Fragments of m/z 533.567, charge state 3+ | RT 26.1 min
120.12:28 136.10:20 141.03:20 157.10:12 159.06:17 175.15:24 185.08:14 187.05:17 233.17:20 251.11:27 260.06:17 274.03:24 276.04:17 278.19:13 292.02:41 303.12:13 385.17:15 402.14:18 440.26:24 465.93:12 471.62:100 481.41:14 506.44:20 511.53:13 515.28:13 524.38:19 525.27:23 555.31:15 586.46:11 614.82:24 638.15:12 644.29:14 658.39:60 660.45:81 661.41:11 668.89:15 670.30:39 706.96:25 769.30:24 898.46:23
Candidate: ADPSGC(+57.02)LEVDDHQR [confident]
Chemical formula: C63H99N21O26S
Calculated mass: 1597.6791 Da
Order not shown by the fragments: A1-D2
Ions assigned: 471.62 y(12) 3+, 658.39 y(11) 2+, 670.30 y(5), 706.96 y(12) 2+, 440.26 y(3), 175.15 y(1), 614.82 y(10) 2+, 769.30 y(6), 898.46 y(7), 506.44 y(8) 2+, 159.06 a(2), 187.05 b(2), 555.31 y(4), 303.12 y(2), 278.19 y(4) 2+, 157.10 y(1)-H2O, 586.46 y(9) 2+

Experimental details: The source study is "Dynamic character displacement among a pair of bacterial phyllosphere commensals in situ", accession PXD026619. Species in the dataset: Rhizobium sp. Leaf68 and Sphingomonas sp. Leaf257. Two leaf commensal bacteria, Sphingomonas Leaf257 and Rhizobium Leaf68, were recovered from Arabidopsis phyllosphere after mono- or co-colonization and their proteomes compared. Growth on agar served as a reference to in planta conditions. The aim was to test whether co-occurrence shifts proteome allocation. The enzyme used for digestion was trypsin. Instrument used: Orbitrap Fusion. Fragmentation used: HCD. The fragment scans are low resolution (about ±0.5 m/z).